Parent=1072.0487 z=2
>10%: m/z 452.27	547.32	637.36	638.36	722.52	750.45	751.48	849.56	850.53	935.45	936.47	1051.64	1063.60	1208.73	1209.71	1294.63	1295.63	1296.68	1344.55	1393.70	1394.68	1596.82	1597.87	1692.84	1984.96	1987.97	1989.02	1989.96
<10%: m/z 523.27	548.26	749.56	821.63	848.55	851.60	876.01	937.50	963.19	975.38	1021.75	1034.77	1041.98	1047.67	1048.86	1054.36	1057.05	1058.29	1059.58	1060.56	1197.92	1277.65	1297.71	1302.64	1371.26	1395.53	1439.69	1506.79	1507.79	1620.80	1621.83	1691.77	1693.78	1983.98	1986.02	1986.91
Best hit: (tmtpro)-FANIVPFDSWDQLMR
Posterior probability: 0.99
Lower-ranked matches: none in contention
Modifications: a TMTpro tag on the N-terminus
Molecular formula: C93[13C]7H148N22[15N]2O26S
Calculated monoisotopic mass: 2142.0893 Da
Organism: Homo sapiens
Observed mass: 2142.083 Da
Order not shown by the fragments: P6-D8, W10-D11, Q12-R15
Ions assigned:
452.27  b(1)
523.27  b(2)
547.32  y(4)
548.26  y(4)+i
637.36  b(3)
638.36  b(3)+i
722.52  a(4)
750.45  b(4)
751.48  b(4)+i
821.63  a(5)
848.55  y(6)
849.56  b(5)
850.53  b(5)+i
935.45  y(7)
936.47  y(7)+i
1208.73  b(8)
1209.71  b(8)+i
1294.63  y(10)
1393.70  y(11)
1394.68  y(11)+i
1506.79  y(12)
1507.79  y(12)+i
1596.82  b(11)
1597.87  b(11)+i
1620.80  y(13)
1691.77  y(14)

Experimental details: Organism: Homo sapiens. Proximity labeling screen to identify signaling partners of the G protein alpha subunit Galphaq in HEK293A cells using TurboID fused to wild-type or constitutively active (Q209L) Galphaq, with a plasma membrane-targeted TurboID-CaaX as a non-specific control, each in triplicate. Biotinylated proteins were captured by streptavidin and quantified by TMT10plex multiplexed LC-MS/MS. Conditions of this sample: strain: HEK293A; material: cells; extract: streptavidin pulldown of biotinylated proteins; multiplexed conditions: Galphaq(Q209L)-TurboID, Galphaq(wild type)-TurboID, TurboID-CaaX control. Enzyme used for proteolysis: trypsin. Fragmentation by CID; spectra measured on Orbitrap Fusion. Fragments were measured at unit resolution, so match them within 0.5 m/z.